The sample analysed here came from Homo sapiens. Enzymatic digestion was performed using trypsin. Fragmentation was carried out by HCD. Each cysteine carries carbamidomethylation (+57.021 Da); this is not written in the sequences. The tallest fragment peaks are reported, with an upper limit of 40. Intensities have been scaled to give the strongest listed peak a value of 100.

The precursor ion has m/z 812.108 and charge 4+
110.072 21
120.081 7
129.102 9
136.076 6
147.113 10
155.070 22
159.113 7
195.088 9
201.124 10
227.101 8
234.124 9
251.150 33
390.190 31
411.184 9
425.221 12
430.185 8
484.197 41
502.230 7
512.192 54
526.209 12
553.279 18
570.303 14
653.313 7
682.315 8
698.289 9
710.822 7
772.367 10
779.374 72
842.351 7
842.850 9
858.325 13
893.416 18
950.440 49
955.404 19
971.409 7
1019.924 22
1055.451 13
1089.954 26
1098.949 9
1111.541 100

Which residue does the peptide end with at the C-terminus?
K (lysine).

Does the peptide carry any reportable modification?
Yes, list deamidation on N4.

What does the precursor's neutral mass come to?
Mass (neutral) 3244.403 Da, computed as (m/z − 1.00728) × 4.

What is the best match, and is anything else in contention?
LHCN(+0.98)TACLTNSIHCPEEASVGNPEGAFMK 99%

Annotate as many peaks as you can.
110.072,immonium H
120.081,immonium F
129.102,y1-H2O
147.113,y1
201.124,internal SI
227.101,internal PE
251.150,b2
390.190,y7++
411.184,b3
425.221,y3
502.230,internal PEGAF
526.209,b4
553.279,y5
682.315,y6
698.289,b6
779.374,y7
842.351,b14++
842.850,b14++ iso1
858.325,b7
893.416,y8
950.440,y9
955.404,b16++
971.409,b8
1019.924,b17++
1055.451,b18++
1089.954,b19-H2O++
1098.949,b19++

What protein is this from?
Leucine-rich repeat-containing protein 37B (LRRC37B, Q96QE4), residues 734 to 762.

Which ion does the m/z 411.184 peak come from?
Peak at m/z 411.184, assigned b3: the first 3 residues (LHC), charge 1+.

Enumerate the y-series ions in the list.
y1, y3, y5, y6, y7, y8 and y9.